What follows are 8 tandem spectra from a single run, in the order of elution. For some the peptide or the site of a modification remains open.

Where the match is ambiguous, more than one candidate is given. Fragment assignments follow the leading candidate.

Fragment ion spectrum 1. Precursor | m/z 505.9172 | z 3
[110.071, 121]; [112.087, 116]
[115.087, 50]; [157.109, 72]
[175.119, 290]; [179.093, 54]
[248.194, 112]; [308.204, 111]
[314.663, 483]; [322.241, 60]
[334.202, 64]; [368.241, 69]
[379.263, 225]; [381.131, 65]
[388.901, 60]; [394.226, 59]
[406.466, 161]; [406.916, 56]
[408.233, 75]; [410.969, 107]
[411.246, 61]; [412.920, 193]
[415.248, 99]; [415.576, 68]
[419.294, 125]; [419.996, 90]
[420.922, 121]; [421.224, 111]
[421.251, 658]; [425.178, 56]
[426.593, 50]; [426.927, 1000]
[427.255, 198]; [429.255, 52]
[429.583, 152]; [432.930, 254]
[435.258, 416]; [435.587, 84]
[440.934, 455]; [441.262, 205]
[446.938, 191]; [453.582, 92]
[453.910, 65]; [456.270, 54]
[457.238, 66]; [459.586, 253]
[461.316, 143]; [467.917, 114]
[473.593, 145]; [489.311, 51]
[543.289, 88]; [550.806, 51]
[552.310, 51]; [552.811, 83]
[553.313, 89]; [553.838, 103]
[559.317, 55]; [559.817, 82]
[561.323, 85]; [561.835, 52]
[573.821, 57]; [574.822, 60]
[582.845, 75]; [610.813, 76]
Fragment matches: none
Candidate: unassigned
Precursor neutral mass: 1514.730 Da

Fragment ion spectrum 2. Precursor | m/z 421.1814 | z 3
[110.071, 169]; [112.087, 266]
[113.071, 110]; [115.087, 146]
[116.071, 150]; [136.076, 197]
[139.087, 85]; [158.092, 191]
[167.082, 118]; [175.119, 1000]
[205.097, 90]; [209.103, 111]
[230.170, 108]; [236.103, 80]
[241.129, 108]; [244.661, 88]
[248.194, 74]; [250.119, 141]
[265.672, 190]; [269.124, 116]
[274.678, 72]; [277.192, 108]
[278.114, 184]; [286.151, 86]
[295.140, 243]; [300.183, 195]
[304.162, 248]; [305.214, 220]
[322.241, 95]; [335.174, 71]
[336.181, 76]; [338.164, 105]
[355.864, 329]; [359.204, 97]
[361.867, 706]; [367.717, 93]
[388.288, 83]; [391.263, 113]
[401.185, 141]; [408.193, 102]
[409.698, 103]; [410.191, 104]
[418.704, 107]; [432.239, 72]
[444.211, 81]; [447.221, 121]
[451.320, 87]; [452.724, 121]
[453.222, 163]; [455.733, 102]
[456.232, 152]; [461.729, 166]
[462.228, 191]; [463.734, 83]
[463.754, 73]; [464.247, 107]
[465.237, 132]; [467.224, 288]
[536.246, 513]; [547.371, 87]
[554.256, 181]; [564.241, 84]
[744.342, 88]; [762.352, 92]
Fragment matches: none
Candidate: no reliable match
Precursor neutral mass: 1260.522 Da

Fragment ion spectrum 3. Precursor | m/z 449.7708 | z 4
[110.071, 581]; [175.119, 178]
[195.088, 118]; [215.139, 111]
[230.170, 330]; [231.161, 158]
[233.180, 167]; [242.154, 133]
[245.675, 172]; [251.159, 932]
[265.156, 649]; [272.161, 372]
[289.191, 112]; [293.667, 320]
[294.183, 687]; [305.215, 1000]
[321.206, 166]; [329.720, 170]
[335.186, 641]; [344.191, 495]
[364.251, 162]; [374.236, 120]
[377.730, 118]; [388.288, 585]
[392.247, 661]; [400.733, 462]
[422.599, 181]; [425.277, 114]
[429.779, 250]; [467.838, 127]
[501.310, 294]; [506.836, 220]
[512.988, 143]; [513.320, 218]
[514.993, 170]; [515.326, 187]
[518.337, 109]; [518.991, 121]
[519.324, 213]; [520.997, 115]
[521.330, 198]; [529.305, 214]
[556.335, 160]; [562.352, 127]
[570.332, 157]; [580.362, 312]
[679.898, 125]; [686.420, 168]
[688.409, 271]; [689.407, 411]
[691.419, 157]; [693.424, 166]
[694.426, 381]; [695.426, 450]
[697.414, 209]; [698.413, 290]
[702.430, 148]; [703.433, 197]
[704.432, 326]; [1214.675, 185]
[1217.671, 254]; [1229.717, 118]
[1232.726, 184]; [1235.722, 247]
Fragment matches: none
Candidate: unidentified
Precursor neutral mass: 1795.054 Da

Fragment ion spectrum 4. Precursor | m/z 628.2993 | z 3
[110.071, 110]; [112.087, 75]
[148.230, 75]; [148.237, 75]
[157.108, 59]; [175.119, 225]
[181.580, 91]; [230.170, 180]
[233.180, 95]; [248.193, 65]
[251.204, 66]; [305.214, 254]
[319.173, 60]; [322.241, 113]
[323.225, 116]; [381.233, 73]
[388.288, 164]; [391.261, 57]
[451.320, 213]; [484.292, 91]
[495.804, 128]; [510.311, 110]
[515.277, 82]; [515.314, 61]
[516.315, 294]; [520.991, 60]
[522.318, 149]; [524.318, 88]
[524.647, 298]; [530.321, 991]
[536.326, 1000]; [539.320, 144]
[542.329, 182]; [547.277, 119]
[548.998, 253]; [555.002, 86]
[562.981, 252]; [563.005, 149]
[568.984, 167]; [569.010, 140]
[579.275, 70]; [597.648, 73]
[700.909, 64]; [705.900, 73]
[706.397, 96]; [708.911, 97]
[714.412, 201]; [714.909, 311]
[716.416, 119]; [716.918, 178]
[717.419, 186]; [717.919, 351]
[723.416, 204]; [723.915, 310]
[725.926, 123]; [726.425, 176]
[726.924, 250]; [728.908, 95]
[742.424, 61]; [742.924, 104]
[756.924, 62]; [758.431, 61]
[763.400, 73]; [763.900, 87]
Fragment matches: none
Candidate: no reliable match
Precursor neutral mass: 1881.876 Da

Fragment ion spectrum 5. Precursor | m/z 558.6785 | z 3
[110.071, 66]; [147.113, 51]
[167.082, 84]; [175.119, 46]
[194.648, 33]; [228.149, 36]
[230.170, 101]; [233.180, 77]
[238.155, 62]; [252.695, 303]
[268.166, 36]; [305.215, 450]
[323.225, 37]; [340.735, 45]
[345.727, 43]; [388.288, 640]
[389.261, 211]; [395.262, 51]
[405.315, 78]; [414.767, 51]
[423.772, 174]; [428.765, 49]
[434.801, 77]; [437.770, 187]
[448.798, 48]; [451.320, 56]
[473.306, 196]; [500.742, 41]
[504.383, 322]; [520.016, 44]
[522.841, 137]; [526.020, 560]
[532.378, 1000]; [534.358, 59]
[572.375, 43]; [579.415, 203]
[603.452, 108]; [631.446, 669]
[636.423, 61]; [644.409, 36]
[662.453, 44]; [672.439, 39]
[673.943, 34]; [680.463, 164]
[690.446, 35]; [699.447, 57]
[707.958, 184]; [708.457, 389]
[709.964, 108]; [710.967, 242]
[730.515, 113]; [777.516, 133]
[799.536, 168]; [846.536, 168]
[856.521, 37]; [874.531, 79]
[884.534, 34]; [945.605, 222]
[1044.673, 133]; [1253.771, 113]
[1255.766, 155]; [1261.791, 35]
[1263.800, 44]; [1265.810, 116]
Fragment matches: none
Candidate: no peptide assigned
Precursor neutral mass: 1673.014 Da

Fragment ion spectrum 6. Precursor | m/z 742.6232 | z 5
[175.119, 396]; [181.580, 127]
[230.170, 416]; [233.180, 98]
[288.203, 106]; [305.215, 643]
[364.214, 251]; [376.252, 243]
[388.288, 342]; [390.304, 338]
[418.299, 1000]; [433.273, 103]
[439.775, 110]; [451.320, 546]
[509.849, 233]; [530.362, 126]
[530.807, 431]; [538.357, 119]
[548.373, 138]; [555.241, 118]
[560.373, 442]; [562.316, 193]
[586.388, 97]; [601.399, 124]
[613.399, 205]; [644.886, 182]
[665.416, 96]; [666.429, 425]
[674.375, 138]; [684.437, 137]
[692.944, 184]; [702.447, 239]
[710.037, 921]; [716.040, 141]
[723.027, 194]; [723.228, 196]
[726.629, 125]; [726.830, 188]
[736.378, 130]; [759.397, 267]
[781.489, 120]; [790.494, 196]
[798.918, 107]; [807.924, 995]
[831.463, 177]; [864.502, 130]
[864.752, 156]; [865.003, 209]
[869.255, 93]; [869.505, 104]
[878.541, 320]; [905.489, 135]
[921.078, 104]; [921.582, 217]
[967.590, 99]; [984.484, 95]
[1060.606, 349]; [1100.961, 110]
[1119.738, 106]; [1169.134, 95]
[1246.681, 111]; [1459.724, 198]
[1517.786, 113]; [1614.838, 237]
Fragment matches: none
Candidate: unassigned
Precursor neutral mass: 3708.080 Da

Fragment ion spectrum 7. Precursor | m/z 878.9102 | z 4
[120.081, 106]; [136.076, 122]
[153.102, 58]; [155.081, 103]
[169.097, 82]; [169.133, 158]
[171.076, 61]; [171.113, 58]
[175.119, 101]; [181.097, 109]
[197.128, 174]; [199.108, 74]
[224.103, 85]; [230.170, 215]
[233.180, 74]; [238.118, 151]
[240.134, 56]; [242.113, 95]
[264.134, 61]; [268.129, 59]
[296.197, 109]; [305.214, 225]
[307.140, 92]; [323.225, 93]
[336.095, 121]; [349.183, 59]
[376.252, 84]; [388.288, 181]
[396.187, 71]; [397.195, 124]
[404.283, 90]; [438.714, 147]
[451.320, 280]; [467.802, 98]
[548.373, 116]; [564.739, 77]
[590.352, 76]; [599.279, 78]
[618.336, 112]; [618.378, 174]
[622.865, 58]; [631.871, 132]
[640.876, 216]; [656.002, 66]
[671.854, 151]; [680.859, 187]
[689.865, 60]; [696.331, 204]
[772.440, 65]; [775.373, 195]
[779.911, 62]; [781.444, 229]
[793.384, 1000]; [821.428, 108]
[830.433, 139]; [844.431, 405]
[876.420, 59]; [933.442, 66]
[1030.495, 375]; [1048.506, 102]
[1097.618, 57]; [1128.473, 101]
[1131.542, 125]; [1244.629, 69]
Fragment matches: none
Candidate: no reliable match
Precursor neutral mass: 3511.612 Da

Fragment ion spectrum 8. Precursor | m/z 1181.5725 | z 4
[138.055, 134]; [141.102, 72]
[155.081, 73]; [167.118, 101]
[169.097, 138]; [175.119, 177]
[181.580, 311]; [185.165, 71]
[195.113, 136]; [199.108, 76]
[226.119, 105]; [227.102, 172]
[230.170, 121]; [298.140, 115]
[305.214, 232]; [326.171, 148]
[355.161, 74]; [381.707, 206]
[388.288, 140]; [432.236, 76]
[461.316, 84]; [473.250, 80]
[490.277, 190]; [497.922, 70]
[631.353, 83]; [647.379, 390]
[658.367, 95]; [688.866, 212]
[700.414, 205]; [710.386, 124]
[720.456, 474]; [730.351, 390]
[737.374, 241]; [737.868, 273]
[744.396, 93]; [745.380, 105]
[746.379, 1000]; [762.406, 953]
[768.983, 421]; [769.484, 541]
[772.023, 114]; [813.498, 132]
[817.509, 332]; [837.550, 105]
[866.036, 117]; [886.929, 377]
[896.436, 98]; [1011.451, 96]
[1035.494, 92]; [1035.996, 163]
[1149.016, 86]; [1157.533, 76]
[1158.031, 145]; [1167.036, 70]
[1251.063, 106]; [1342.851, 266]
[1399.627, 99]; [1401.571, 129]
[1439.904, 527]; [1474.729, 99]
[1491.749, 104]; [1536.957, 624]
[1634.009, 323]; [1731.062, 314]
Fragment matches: none
Candidate: unknown
Precursor neutral mass: 4722.261 Da

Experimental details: Derived from Homo sapiens. Sample conditions: material: cortical organoids. The proteins were cleaved with trypsin. Fragmentation: HCD; instrument: Orbitrap Fusion Lumos.